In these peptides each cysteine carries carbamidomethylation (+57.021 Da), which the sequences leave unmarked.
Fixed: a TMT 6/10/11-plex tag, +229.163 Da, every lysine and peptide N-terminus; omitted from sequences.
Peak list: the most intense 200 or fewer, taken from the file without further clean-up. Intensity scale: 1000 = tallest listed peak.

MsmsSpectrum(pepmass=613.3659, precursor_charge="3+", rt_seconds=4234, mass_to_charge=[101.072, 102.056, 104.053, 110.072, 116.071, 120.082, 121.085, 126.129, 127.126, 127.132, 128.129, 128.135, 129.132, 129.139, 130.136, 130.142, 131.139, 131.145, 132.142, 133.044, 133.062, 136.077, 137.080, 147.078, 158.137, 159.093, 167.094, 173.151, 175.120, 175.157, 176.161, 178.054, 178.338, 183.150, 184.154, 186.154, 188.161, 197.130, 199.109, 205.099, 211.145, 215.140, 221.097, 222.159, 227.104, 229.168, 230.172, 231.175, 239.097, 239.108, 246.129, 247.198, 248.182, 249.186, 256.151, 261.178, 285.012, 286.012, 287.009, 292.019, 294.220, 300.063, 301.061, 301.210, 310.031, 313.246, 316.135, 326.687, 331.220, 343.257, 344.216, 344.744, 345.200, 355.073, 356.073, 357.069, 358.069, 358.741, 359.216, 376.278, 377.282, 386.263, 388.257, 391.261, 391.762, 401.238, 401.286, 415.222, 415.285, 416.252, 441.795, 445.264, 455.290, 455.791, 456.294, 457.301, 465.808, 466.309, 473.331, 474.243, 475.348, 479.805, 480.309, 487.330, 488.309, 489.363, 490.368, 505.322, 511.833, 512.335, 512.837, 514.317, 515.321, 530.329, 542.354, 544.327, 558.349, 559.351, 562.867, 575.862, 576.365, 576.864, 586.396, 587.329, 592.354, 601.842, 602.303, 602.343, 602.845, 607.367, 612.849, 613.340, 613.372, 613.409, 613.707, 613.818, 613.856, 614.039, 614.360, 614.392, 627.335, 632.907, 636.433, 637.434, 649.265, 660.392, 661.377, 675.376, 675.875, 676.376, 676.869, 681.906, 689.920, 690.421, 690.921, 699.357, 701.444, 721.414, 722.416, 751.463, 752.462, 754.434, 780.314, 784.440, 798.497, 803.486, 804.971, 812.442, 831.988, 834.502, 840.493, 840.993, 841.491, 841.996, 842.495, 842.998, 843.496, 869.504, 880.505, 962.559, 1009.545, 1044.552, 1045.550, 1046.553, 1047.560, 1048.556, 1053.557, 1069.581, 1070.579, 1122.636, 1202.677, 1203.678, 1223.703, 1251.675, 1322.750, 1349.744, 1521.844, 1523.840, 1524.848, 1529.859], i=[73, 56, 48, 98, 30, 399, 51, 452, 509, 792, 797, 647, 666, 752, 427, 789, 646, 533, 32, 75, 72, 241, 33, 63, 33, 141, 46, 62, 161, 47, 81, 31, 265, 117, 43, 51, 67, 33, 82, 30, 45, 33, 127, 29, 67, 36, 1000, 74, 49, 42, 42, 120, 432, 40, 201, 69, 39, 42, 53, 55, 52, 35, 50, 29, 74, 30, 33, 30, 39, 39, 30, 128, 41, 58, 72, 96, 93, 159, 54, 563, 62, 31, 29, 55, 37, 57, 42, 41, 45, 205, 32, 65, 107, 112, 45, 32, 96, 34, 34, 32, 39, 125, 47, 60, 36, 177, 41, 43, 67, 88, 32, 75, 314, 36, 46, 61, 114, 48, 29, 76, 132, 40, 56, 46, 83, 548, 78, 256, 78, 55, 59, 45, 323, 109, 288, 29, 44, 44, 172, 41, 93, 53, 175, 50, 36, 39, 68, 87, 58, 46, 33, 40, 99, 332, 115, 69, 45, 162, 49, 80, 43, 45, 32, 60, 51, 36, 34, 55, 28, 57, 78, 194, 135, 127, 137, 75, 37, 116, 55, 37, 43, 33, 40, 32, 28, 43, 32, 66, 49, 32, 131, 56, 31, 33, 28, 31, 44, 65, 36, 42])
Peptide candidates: {"KELEEDFIK": "99%"}
Chemical formula: C76[13C]12H143N14[15N]3O24 | Mass error: -2.5 ppm | Explained intensity: 54% | Bonds covered: 8 of 8 | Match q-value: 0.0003 | Organism: Homo sapiens
Explained peaks: 102.06 (imm E); 120.08 (imm F); 121.09 (imm F M+1); 126.13 (reporter); 127.13 (reporter); 127.13 (reporter); 128.13 (reporter); 128.14 (reporter); 129.13 (reporter); 129.14 (reporter); 130.14 (reporter); 130.14 (reporter); 131.14 (reporter); 131.15 (reporter); 132.14 (reporter M+1); 230.17 (intact tag); 231.18 (intact tag M+1); 294.22 (b1++); 358.74 (b2++); 376.28 (y1); 377.28 (y1 M+1); 415.29 (b3++); 479.81 (b4++); 480.31 (b4++ M+1); 489.36 (y2); 490.37 (y2 M+1); 544.33 (b5++); 601.84 (b6++); 602.34 (b6++ M+1); 602.85 (b6++ M+2); 607.37 (precursor-H2O+++); 613.37 (precursor+++); 613.71 (precursor+++ M+1); 614.04 (precursor+++ M+2); 636.43 (y3); 637.43 (y3 M+1); 675.38 (b7++); 675.88 (b7++ M+1); 676.38 (b7++ M+2); 751.46 (y4); 752.46 (y4 M+1); 880.51 (y5); 1009.55 (y6); 1122.64 (y7); 1202.68 (b6); 1203.68 (b6 M+1); 1251.68 (y8); 1349.74 (b7)

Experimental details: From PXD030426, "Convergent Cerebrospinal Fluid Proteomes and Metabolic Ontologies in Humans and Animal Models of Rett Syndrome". The study's record names Homo sapiens and Rattus norvegicus. The study compares proteomes of wild type and Mecp2 knockout rat cortex, hippocampus and cerebrospinal fluid at postnatal day 25, cerebrospinal fluid of Rett syndrome patients before and after recombinant IGF-1 treatment, and LUHMES neurons carrying Mecp2 knockout or disease-associated point mutations. Tissue and cell samples were TMT-labelled; cerebrospinal fluid was measured label-free. Only two TMT pooled runs are deposited here. Protease: trypsin. The mass spectrometer used was Orbitrap Fusion Lumos, with HCD as the fragmentation method.